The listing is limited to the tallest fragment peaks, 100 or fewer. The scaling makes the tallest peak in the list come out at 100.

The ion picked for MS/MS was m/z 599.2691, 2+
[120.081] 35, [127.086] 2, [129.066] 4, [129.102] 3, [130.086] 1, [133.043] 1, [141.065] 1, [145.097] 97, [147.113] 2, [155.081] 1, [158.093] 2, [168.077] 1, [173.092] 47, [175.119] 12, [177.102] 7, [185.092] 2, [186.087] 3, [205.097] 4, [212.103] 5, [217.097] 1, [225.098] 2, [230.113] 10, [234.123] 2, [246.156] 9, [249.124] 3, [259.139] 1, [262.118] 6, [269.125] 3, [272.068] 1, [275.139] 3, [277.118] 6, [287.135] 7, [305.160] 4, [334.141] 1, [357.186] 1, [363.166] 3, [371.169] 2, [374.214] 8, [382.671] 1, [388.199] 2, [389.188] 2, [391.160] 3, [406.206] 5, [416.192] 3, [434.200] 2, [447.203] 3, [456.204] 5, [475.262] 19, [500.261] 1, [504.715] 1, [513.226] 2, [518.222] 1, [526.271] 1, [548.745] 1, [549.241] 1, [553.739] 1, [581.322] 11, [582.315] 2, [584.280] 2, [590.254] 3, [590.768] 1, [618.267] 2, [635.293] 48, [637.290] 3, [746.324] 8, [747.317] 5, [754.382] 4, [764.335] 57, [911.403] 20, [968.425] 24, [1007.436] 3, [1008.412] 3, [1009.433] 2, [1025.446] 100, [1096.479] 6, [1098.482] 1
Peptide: TAGGFEC[+57.0215]TQAR
Est. probability: 99%
PTMs: carbamidomethylation on C7 | Cleavages seen: 10 of 10 | Precursor neutral mass: 1196.524 Da | Residues whose order the peaks leave open: none
Fragment annotation: 120.081 Imm-F | 129.066 int(AG) | 133.043 Imm-C(cam) | 145.097 a2 | 155.081 b2-H2O | 158.093 y1-NH3 | 173.092 b2 | 175.119 y1 | 177.102 int(GF-CO) | 186.087 int(AGG) | 205.097 int(GF) | 212.103 b3-H2O | 230.113 b3 | 246.156 y2 | 249.124 int(FE-CO) | 259.139 a4 | 262.118 int(GGF) | 269.125 b4-H2O | 277.118 int(FE) | 287.135 b4 | 334.141 int(GFE) | 357.186 y3-NH3 | 374.214 y3 | 382.671 y6++ | 391.160 int(GGFE) | 406.206 a5 | 416.192 b5-H2O | 434.200 b5 | 447.203 y7-H2O++ | 456.204 y7++ | 475.262 y4 | 504.715 y9-NH3++ | 513.226 y9++ | 548.745 y10++ | 549.241 y10++ iso1 | 618.267 y5-NH3 | 635.293 y5 | 746.324 y6-H2O | 764.335 y6 | 911.403 y7 | 968.425 y8 | 1007.436 y9-H2O | 1008.412 y9-NH3 | 1025.446 y9 | 1096.479 y10

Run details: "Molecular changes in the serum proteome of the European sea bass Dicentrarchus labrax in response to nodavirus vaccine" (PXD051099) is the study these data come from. The sample analysed here came from Dicentrarchus labrax. Enzyme: trypsin. The instrument used was Orbitrap Exploris 480.